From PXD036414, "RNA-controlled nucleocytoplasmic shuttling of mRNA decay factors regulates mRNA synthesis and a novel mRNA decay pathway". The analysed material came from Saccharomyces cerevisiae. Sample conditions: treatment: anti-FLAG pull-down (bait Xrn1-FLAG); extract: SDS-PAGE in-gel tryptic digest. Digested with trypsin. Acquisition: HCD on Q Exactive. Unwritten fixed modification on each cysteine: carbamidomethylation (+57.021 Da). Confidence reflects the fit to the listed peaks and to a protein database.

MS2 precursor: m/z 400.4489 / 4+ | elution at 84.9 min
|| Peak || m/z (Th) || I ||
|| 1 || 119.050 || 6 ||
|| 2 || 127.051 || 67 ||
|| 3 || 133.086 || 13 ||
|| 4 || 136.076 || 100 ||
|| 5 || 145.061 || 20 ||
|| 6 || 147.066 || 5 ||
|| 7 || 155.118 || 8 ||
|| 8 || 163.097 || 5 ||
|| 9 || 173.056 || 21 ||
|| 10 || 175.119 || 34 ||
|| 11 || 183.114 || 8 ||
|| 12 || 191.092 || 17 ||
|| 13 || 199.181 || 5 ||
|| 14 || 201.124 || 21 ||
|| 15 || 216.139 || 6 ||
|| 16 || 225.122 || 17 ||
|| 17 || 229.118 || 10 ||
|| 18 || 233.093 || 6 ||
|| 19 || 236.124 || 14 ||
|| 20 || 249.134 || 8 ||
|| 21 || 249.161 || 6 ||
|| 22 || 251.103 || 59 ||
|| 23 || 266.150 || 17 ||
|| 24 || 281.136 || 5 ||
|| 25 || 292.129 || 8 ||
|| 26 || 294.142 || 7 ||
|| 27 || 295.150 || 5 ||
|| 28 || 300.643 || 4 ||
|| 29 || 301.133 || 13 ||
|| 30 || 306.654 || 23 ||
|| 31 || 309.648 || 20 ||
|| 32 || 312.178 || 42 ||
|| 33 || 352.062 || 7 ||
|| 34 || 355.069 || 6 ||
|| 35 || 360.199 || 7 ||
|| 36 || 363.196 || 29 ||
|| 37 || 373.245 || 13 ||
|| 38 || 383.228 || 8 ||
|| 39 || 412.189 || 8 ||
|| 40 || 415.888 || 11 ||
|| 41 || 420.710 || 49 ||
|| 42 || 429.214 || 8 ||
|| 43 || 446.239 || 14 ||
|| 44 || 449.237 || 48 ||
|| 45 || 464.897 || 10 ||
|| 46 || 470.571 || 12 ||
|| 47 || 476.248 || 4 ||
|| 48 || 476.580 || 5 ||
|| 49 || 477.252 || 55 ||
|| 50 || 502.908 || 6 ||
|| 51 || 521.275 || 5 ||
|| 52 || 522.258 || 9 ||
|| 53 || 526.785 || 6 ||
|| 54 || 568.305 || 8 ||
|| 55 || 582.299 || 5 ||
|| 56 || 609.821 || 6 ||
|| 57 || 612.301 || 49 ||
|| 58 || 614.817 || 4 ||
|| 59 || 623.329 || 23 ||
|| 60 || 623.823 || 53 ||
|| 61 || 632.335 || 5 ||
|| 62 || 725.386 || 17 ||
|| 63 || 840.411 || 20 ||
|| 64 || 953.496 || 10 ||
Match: GDYQT(-18.01)VLDIYHHR 90%
Chemical formula: C72H103N21O21
Bonds covered: 11 of 12
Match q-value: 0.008
Species: Saccharomyces cerevisiae
Measured neutral mass: 1597.766 Da
Stretches of unproven order: G1-D2
Assignments:
136.076 Imm-Y
145.061 a2+
155.118 internal-T(-18.01)V-CO
173.056 b2+
175.119 y1+
183.114 internal-T(-18.01)V
201.124 internal-LD-CO
225.122 y3++
229.118 internal-LD
292.129 internal-YQ
295.150 y2-NH3+
306.654 y4++
312.178 y2+
363.196 y5++
420.710 y6++
449.237 y3+
476.248 y11+++
476.580 y11+++ M+1
477.252 y7++
526.785 y8++
568.305 y9++
612.301 y4+
623.329 y10-H2O++
623.823 y10-NH3++
632.335 y10++
725.386 y5+
840.411 y6+
953.496 y7+